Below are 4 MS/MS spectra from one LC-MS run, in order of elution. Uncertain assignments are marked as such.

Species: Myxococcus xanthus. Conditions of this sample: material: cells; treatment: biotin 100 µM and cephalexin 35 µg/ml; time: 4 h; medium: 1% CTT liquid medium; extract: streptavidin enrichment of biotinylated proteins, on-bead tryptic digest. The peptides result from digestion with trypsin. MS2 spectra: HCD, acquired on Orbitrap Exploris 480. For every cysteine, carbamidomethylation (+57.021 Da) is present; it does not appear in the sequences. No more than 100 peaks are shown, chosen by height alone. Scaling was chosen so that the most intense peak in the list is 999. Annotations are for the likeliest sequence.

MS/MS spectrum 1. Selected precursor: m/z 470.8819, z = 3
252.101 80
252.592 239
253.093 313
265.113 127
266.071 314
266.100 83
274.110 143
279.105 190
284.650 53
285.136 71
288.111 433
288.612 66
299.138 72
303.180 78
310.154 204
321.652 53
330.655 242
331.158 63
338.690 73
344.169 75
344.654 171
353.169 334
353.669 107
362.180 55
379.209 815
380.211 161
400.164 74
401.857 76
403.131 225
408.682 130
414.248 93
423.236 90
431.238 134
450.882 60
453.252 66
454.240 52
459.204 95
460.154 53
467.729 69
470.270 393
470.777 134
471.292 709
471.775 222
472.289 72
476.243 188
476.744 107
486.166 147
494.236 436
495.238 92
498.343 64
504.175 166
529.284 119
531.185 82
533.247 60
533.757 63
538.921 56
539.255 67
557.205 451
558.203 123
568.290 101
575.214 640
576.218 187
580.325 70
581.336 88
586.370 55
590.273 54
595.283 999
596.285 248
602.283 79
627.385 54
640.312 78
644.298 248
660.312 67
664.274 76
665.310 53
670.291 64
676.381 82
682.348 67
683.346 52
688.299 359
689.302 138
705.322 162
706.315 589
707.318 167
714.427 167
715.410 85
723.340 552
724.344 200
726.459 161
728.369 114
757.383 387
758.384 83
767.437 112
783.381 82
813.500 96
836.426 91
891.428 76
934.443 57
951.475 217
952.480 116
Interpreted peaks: nothing assigned
First choice: unidentified

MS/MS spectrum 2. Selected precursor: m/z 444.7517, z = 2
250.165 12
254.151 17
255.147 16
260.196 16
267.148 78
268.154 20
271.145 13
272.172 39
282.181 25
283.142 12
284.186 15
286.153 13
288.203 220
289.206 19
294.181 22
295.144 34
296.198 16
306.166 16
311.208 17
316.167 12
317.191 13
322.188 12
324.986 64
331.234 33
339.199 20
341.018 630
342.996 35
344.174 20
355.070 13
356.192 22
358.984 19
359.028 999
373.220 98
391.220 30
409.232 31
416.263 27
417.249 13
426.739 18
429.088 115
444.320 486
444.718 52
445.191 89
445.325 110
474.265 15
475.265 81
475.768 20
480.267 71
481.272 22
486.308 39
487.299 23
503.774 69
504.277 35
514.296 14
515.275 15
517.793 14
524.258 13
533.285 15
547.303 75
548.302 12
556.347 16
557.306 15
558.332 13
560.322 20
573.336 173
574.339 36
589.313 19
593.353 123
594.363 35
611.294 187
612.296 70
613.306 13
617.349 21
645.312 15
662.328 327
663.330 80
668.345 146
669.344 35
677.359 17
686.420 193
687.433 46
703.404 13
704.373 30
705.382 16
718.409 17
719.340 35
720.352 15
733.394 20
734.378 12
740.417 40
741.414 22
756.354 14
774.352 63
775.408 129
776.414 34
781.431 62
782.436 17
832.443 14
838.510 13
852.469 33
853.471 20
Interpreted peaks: y3 = 373.220, y4 = 486.308, y5 = 573.336, y6 = 686.420, y7++ = 409.232, b3 = 316.167, y3-NH3 = 356.192, y5 isotope = 574.339
First choice: AMLSIPTR, 0.80
Probably mixed in: VNIGPALGHADLR, charge 3, m/z 444.92; its peaks: y2 = 288.203, y4 = 474.265, y6 = 668.345, y7 = 781.431, y8 = 852.469

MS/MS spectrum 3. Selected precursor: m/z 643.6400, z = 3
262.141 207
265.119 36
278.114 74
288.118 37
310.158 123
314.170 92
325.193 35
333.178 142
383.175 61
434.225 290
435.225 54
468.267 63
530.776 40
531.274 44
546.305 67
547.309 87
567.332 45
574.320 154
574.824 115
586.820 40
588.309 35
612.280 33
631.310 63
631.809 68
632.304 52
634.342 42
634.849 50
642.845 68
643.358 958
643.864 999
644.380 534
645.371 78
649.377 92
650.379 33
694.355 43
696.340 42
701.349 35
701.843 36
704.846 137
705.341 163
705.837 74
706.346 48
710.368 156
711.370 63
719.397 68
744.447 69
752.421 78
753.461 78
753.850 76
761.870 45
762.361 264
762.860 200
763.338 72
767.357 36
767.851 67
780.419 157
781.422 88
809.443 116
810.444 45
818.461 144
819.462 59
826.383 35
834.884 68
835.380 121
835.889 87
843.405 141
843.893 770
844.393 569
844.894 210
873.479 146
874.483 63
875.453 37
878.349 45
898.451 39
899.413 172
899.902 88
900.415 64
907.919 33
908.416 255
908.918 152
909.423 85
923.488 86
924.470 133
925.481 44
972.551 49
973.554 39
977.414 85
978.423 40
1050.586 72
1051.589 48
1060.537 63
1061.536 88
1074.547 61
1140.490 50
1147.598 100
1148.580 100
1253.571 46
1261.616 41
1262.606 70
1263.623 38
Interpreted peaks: nothing assigned
First choice: unidentified

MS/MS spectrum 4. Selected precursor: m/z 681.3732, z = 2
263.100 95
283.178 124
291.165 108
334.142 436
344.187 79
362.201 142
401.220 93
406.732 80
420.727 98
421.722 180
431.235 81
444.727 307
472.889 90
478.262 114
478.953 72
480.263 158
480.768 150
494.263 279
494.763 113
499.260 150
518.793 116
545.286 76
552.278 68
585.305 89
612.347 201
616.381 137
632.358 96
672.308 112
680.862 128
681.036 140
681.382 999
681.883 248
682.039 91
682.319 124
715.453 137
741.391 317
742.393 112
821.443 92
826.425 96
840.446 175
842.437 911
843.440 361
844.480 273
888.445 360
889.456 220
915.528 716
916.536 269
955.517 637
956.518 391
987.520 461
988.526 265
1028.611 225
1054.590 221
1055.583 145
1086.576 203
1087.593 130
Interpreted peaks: y5 = 616.381, y6 = 715.453, y7 = 844.480, y8 = 915.528, y9 = 1028.611, b3 = 334.142, y8 isotope = 916.536
First choice: ADFIAEVVWLAK, 0.85
Precursor error: -5.3 ppm; Intensity explained: 18%; Cleavages seen: 5 of 11; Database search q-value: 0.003
Probably mixed in: FPGKDTLEVVLTELHAGSK, charge 3, m/z 681.04; its peaks: y3 = 291.165, y4 = 362.201, y5 = 499.260, y6 = 612.347, y7 = 741.391, y8 = 842.437, b8 = 888.445, y9 = 955.517, b9 = 987.520, y10 = 1054.590, b10 = 1086.576